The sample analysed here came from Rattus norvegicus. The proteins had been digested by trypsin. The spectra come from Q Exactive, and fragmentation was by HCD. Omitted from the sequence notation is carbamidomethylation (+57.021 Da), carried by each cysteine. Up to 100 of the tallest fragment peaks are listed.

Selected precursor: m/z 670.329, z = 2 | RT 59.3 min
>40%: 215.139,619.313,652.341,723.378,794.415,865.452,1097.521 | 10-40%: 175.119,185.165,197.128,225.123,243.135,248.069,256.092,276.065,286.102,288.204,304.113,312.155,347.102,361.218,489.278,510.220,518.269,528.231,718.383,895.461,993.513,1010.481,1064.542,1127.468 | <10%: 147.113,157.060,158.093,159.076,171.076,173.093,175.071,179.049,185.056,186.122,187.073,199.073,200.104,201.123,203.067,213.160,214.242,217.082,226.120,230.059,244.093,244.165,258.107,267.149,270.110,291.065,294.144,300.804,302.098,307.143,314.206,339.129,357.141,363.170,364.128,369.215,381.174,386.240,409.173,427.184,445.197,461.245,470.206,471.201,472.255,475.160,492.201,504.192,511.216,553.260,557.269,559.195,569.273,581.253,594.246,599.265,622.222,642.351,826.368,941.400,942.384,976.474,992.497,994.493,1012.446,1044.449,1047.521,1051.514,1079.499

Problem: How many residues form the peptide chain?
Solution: The peptide is 12 residues long.

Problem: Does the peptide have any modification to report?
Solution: Modifications to report: none.

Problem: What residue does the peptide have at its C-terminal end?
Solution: That is arginine (R).

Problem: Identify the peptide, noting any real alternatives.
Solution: ELSDTAAYQSVR, 0.99

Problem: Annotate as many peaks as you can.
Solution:
m/z 175.12: y1 +R
m/z 361.22: y3 +SV
m/z 489.28: y4 +Q
m/z 652.34: y5 +Y
m/z 723.38: y6 +A
m/z 794.42: y7 +A
m/z 895.46: y8 +T
m/z 1010.48: y9 +D
m/z 1097.52: y10 +S
m/z 243.14: b2 +EL
m/z 445.20: b4 +SD
m/z 158.09: y1-17
m/z 472.26: y4-17
m/z 225.12: b2-18
m/z 312.16: b3-18
m/z 427.18: b4-18
m/z 528.23: b5-18
m/z 599.27: b6-18
m/z 215.14: a2
m/z 173.09: int. TA
m/z 175.07: int. SD-28
m/z 185.06: int. SD-18
m/z 199.07: int. DT-18
m/z 201.12: int. LS
m/z 203.07: int. SD
m/z 217.08: int. DT
m/z 286.10: int. SDT-18
m/z 304.11: int. SDT

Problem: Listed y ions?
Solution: y1, y3, y4, y5, y6, y7, y8, y9 and y10.